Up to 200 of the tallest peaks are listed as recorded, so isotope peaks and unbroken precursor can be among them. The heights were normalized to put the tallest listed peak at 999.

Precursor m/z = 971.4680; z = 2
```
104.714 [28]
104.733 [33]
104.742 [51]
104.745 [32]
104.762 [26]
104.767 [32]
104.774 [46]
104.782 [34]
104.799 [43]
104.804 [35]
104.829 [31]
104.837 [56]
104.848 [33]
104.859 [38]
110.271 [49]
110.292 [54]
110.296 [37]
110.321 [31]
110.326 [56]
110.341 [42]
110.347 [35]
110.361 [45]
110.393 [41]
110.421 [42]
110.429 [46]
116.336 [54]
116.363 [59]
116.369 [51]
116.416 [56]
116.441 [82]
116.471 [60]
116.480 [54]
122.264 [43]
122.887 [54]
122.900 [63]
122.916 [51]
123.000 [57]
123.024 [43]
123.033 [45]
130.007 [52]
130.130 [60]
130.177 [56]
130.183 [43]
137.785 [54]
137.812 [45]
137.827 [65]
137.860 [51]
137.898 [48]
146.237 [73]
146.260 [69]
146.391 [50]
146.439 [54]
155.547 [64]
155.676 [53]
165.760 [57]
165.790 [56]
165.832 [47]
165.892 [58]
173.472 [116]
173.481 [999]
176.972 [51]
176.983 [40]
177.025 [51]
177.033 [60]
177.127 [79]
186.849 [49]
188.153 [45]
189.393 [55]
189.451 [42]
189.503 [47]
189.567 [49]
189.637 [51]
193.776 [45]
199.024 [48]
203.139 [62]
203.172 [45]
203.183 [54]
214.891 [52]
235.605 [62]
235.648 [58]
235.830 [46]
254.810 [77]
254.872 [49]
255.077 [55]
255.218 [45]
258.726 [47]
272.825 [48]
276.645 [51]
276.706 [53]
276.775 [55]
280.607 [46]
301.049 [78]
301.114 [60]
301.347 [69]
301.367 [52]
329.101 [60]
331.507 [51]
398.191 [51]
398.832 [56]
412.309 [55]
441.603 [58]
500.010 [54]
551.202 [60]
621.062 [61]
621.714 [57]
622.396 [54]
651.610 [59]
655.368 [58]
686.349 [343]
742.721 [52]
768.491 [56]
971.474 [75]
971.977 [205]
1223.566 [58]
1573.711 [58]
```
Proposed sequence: VVAVTDGHGAAYDPEGLDR - low, 60%; other - low, 40%
Assigned peaks: y6 686.349, p++ 971.474, y15 1573.711

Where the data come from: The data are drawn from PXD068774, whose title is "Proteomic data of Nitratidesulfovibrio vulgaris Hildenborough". The origin of the sample is Nitratidesulfovibrio vulgaris str. Hildenborough. Experimental condition: strain: Hildenborough DSM 644; material: whole cell pellet; treatment: no sulfamethoxazole; dose: 0 µM; medium: hydrogen, acetate, sulfate; time: day 31, late stationary phase; extract: tryptic digest of crude extract. Proteins were subjected to digestion with trypsin. The fragmentation method was HCD, and the measurements were made on Orbitrap Fusion.